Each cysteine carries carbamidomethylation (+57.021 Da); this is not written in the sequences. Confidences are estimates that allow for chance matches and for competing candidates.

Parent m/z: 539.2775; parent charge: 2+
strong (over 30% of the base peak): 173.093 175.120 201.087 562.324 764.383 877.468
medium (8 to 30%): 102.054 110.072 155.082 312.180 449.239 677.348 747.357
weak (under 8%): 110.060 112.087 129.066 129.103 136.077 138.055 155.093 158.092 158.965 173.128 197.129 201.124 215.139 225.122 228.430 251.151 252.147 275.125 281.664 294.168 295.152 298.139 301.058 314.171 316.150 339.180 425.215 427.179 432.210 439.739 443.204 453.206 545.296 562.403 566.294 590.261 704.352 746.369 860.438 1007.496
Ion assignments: {"y1": 175.120, "y2": 312.180, "y3": 449.239, "y4": 562.324, "y4²⁺": 281.664, "y5": 677.348, "y5²⁺": 339.180, "y6": 764.383, "y7": 877.468, "b2": 201.087, "b3": 314.171, "y1-NH3": 158.092, "y2-H2O": 294.168, "y2-NH3": 295.152, "y3-NH3": 432.210, "y4-NH3": 545.296, "y6-H2O": 746.369, "y6-NH3": 747.357, "y7-NH3": 860.438, "a2": 173.093, "internal-IS-CO": 173.128, "internal-IS": 201.124, "internal-LH": 251.151, "internal-HH": 275.125, "internal-ISD-H2O": 298.139, "internal-ISD": 316.150, "imm. E": 102.054, "imm. H": 110.072, "imm. R-NH3": 112.087}
Hits: {"AEISDLHHR": "99%"}
Mods: none; Monoisotopic mass: 1076.5363 Da; Precursor mass error: +3.8 ppm; Matched intensity: 88%; Backbone bonds with an ion: 7 of 8; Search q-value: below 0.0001; Source protein: Putative sugar transporter subunit: ATP-binding component of ABC superfamily transporter (ycjV, A0A0B7H0P6); Neutral mass: 1076.540 Da

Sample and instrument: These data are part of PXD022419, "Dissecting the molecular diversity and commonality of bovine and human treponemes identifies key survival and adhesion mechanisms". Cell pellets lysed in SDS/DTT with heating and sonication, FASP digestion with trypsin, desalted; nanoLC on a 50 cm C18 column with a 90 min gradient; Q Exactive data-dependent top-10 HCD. Sample conditions: material: cell pellet. The proteins underwent trypsin digestion. Instrument = Q Exactive.